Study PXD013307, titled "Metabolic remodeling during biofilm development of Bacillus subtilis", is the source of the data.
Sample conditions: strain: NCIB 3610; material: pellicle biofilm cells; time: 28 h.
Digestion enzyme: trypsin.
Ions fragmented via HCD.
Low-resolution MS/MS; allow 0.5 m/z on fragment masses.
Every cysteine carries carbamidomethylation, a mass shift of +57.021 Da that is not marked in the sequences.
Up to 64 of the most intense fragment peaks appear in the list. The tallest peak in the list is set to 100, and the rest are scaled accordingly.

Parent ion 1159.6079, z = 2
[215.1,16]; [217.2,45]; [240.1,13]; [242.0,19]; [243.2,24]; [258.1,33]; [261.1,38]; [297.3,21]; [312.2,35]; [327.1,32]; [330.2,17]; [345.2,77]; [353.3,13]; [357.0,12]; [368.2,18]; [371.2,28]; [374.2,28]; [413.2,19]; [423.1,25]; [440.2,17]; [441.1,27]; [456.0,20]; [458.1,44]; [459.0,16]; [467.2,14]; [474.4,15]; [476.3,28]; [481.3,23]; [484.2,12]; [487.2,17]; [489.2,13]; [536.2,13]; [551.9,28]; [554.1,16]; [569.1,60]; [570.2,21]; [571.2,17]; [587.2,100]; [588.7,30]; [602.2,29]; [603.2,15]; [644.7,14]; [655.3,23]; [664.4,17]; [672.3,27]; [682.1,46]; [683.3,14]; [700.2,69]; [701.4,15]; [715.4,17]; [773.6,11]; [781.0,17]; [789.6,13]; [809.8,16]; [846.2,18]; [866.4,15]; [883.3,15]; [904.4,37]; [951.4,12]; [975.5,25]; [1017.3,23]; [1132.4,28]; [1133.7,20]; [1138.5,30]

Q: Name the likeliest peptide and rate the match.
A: ELSEQIPAQALYEMIDILNK
How sure: 0.99

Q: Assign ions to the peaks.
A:
a2: 215.1
b2: 243.2
y2: 261.1
b3-H2O: 312.2
b3: 330.2
y3: 374.2
b4-H2O: 441.1
y4: 487.2
b5-H2O: 569.1
b5: 587.2
y5: 602.2
y5 isotope: 603.2
a6: 672.3
b6-H2O: 682.1
b6: 700.2
b6 isotope: 701.4
y6: 715.4
y7: 846.2
y15++: 866.4
y8: 975.5
y9: 1138.5

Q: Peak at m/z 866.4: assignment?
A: The ion y15++ accounts for m/z 866.4: the last 15 residues (IPAQALYEMIDILNK), charge 2+.